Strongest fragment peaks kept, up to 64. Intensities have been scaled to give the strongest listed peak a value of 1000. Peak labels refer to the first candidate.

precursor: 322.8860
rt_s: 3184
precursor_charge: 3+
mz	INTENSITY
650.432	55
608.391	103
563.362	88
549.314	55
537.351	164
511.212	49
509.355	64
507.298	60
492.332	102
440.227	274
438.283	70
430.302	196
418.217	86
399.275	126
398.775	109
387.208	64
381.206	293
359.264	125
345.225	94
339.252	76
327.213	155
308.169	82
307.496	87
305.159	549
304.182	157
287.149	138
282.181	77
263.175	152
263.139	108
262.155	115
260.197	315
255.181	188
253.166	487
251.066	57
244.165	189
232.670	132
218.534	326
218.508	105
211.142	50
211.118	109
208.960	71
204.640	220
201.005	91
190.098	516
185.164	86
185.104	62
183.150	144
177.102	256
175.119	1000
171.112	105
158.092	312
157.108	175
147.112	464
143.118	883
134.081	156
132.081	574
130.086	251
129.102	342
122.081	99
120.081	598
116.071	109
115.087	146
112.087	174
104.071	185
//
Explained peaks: 112.087 (immonium R-17), 129.102 (y1-18), 130.086 (y1-17), 143.118 (a1), 147.112 (y1), 171.112 (b1), 260.197 (y2), 282.181 (internal PIA), 327.213 (b2), 345.225 (b6-18^2+), 359.264 (y3), 398.775 (y7^2+), 430.302 (y4), 438.283 (internal RPIA), 509.355 (a4), 537.351 (b4), 608.391 (b5)
Hits:
* [Carbamidomethyl]-LRPIAVIK 80%

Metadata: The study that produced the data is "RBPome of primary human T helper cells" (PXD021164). The sample was taken from Homo sapiens. Recorded for this sample: material: CD4+ T helper cells (TH0 culture); treatment: UV crosslinking; extract: oligo-dT RNA interactome capture eluate, RNase treated. For digestion, trypsin was used. Acquired on Q Exactive HF with HCD.